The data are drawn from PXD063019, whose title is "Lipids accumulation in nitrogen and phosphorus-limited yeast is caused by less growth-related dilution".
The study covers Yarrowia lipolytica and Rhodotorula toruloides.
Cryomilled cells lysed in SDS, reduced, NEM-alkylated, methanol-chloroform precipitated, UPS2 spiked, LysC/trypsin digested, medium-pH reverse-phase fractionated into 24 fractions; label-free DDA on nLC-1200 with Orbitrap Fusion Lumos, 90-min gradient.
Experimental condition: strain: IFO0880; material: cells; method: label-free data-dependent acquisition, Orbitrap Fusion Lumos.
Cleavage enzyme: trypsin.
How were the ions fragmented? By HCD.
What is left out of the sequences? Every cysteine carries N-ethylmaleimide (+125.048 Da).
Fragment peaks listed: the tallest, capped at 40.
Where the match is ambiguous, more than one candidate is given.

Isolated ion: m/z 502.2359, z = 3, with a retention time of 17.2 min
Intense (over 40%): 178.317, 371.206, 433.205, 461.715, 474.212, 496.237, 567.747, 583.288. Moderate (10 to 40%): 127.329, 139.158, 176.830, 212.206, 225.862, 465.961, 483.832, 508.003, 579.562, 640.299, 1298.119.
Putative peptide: RVDPN[+0.9840]GPQHQCK (70%); alternatively something unlisted (30%)
Measured neutral mass: 1503.686 Da
Labelled peaks: 371.206 b3 | 461.715 y7++ | 496.237 precursor-H2O+++ | 433.205 b8++ | 567.747 y9++ | 583.288 b5 | 640.299 b6